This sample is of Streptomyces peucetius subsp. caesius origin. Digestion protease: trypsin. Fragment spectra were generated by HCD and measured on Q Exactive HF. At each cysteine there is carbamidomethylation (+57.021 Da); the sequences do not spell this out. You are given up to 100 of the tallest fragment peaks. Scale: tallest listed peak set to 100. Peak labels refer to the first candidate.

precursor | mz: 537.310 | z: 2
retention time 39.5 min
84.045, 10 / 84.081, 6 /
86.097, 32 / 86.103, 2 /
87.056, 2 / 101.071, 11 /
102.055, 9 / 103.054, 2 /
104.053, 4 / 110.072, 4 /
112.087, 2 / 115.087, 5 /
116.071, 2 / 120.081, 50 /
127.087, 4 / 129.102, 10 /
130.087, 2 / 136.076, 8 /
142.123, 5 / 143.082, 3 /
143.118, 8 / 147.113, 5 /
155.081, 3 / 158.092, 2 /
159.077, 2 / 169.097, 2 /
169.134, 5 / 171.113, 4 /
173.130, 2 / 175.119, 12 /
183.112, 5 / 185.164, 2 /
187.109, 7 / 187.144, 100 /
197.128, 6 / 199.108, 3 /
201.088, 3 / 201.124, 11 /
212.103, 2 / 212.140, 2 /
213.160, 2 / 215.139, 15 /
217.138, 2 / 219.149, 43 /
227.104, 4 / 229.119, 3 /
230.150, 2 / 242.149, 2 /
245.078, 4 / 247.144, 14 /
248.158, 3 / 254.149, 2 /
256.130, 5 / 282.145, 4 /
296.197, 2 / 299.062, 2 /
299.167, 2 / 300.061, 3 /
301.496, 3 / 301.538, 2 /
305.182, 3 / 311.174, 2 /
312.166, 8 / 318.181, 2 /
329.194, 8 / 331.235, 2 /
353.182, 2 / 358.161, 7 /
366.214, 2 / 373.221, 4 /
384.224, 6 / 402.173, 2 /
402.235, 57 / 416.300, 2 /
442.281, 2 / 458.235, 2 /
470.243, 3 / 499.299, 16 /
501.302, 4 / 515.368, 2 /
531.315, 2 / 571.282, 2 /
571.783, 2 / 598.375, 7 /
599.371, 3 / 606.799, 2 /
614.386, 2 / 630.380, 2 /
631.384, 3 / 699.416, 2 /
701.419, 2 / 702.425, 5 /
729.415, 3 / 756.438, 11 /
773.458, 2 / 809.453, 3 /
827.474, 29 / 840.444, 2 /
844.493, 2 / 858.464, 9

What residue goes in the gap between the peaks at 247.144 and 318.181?
That is a gap of 71.037, so it matches alanine (A) (residue mass 71.037).

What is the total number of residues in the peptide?
It has 11 residues.

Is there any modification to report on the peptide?
No.

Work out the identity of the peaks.
175.119 -> y1, 329.194 -> y3, 442.281 -> y4, 499.299 -> y5, 699.416 -> y7, 756.438 -> y8, 827.474 -> y9, 247.144 -> b2, 318.181 -> b3, 158.092 -> y1-NH3, 312.166 -> y3-NH3, 219.149 -> a2, 86.097 -> L/I immonium, 112.087 -> R-NH3 immonium, 120.081 -> F immonium

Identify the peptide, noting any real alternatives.
1. FVAGTVGLPGR	0.99

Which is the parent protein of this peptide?
DUF3090 domain-containing protein (OGH68_07000, A0ABY6I2N4), residues 14 to 24.

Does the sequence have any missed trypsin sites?
The peptide contains none.

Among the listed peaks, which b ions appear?
b2 and b3.